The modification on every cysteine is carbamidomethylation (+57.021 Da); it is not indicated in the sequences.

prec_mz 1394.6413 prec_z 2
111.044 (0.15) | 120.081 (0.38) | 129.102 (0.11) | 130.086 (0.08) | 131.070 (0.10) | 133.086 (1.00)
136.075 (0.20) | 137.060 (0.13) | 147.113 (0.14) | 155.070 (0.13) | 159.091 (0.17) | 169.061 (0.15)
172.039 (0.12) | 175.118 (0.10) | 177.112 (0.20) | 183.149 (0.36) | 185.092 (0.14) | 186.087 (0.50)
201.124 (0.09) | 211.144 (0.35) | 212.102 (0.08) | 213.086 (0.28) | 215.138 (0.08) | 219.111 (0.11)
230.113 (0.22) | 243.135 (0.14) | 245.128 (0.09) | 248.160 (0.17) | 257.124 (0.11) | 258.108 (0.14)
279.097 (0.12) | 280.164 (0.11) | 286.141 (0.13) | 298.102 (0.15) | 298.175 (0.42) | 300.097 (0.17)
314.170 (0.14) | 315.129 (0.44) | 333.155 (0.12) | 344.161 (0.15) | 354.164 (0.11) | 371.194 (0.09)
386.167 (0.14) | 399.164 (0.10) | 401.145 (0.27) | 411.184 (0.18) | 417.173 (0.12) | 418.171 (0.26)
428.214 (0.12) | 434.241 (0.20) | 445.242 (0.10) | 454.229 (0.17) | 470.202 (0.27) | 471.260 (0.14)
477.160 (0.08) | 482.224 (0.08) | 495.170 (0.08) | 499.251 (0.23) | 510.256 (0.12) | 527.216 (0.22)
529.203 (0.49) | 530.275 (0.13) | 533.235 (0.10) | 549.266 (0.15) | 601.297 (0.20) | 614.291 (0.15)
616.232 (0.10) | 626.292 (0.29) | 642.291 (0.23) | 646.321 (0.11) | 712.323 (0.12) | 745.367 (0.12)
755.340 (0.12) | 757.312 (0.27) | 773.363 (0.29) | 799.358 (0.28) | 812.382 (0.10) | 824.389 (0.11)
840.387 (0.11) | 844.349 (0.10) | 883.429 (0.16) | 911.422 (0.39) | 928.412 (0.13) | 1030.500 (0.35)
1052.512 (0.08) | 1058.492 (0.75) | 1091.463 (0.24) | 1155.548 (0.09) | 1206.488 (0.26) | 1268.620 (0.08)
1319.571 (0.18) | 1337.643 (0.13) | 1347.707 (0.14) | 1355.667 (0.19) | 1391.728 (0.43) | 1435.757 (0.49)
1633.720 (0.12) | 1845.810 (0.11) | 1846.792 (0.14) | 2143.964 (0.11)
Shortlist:
1) GQELAFPLSPDWQIDYESYDWTK [very high, 99%]
Theoretical neutral mass: 2787.2704 Da
Mass error: -0.9 ppm
Fragment ions:
* 147.113 = y1
* 248.160 = y2
* 434.241 = y3
* 549.266 = y4
* 712.323 = y5
* 799.358 = y6
* 928.412 = y7
* 1091.463 = y8
* 1206.488 = y9
* 1319.571 = y10
* 1633.720 = y12
* 1845.810 = y14
* 186.087 = b2
* 315.129 = b3
* 428.214 = b4
* 499.251 = b5
* 646.321 = b6
* 1155.548 = b11
* 129.102 = y1-H2O
* 130.086 = y1-NH3
* 169.061 = b2-NH3
* 298.102 = b3-NH3
* 411.184 = b4-NH3
* 482.224 = b5-NH3
* 280.164 = PLS-H2O internal
* 298.175 = PLS internal
* 314.170 = ELA internal
* 371.194 = QEL internal
* 399.164 = PDW internal
* 445.242 = FPLS internal
* 495.170 = DYES internal
* 510.256 = PLSPD internal
* 755.340 = PDWQID internal
* 120.081 = imm(F)
* 136.075 = imm(Y)
* 159.091 = imm(W)

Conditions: The study covers Spodoptera frugiperda and Trichoplusia ni. Recorded for this sample: strain: Sf21; material: cells; extract: tryptic peptides, high pH reversed-phase prefractionated; method: MaxQuant Andromeda peak list, HCD FTMS. The proteins had been digested by trypsin. Where isotope peaks gave a fragment's charge, it was converted to its singly charged m/z.